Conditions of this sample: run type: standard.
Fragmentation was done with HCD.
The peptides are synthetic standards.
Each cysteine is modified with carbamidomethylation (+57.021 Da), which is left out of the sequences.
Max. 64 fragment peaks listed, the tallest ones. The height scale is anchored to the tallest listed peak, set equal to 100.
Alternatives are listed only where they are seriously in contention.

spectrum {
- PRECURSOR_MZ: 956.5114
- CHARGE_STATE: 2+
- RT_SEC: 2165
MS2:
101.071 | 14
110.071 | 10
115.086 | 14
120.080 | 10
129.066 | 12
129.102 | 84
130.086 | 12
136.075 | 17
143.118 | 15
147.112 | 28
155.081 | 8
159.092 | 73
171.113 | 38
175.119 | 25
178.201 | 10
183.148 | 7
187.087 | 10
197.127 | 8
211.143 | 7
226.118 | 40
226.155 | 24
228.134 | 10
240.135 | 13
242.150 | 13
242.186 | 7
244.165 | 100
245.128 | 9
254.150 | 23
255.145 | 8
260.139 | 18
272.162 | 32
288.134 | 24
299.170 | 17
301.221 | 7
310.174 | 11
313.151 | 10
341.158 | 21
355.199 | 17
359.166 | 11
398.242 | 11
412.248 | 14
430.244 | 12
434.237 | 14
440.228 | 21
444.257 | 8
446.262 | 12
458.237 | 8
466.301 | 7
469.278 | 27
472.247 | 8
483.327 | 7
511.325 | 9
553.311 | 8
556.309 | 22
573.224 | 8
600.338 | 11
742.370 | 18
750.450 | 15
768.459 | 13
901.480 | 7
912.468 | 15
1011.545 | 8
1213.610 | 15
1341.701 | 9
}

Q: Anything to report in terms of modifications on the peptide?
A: Nope.

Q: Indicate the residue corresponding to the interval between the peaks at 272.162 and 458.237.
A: The step is 186.075; tryptophan (W) has residue mass 186.079 and matches it.

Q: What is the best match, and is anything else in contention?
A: VATWLKSDVGLGESPQPK
Probability: 0.99
Also possible: -

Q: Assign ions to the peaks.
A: imm. Q at 101.07, y1-H2O at 129.10, y1-NH3 at 130.09, a2 at 143.12, y1 at 147.11, imm. W at 159.09, b2 at 171.11, internal PQ at 226.12, y2-H2O at 226.16, internal GLG at 228.13, internal LK at 242.19, y2 at 244.17, b3-H2O at 254.15, internal TW-CO at 260.14, b3 at 272.16, internal TW at 288.13, internal SPQ at 313.15, y3-NH3 at 355.20, a4 at 430.24, b4-H2O at 440.23, b4 at 458.24, y4 at 469.28, b5-H2O at 553.31, y5 at 556.31, y7 at 742.37, b8 at 901.48, y9 at 912.47, y10 at 1011.55, y12 at 1213.61, y13 at 1341.70

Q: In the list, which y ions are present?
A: y1, y2, y4, y5, y7, y9, y10, y12 and y13.